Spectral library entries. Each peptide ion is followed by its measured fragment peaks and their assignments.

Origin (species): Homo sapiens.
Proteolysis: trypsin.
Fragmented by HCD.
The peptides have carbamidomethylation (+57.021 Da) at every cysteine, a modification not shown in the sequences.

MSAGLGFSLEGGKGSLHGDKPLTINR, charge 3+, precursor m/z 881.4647
-----
  101.072, 155
  104.053, 254 imm(M)
  110.072, 354 imm(H)
  120.081, 267 imm(F)
  129.103, 561
  136.076, 154
  141.102, 112
  143.118, 120
  157.098, 280
  159.092, 109
  169.097, 148
  171.113, 113
  175.119, 534 y1
  185.092, 438
  185.165, 150
  186.124, 104
  191.085, 111 a2
  201.069, 128 b2-H2O
  216.098, 225 internal SAG
  219.080, 153 b2
  228.134, 110 internal GLG
  230.078, 147
  238.119, 150
  242.149, 115 internal AGL
  256.129, 999
  272.107, 187 b3-H2O
  301.186, 108
  341.218, 275
  347.138, 151 b4
  403.230, 111
  432.228, 118
  503.299, 105 y4
  566.292, 115
  637.332, 192
  696.867, 152
  713.432, 624 y6
  753.414, 147
  765.425, 288
  766.430, 300
  825.459, 344 y16 2+
  837.449, 114
  841.527, 630 y7
  889.984, 106 y17 2+
  890.487, 152 y17 2+ isotope
  943.467, 119
  956.561, 114 y8
  990.037, 207 y19 2+
  994.537, 105
  1013.576, 340 y9
  1057.543, 114
  1063.562, 118 y20 2+
  1092.082, 340 y21 2+
  1108.581, 155
  1150.635, 230 y10
  1177.627, 109 b24 2+
  1221.625, 133
  1222.623, 313
  1335.708, 153
  1375.708, 118
  1391.731, 185
  1392.732, 624
  1407.764, 136 y13
  1408.799, 123
  1505.815, 120
-----
Assignment confidence: 99%

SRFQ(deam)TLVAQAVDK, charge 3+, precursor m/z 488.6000
-----
  120.082, 66 imm(F)
  129.104, 86 y1-H2O
  130.088, 56 y1-NH3
  136.077, 108
  140.707, 54
  143.119, 79
  147.114, 80 y1
  173.094, 444
  175.121, 57
  199.182, 73
  200.105, 79 internal AQ
  201.089, 284
  234.147, 90
  262.142, 84 y2
  271.141, 138 internal AQA
  299.172, 85 internal VAQ
  305.129, 67
  335.723, 76
  356.659, 74
  361.210, 112 y3
  365.709, 89 y7 2+
  387.610, 103
  419.235, 89
  432.247, 339 y4
  433.228, 148
  603.297, 188 b5-H2O
  621.299, 648 b5
  631.343, 999 y6
  649.349, 324
  706.392, 148 a6
  730.417, 417 y7
  734.388, 855 b6
  778.450, 762
-----
Assignment confidence: 90%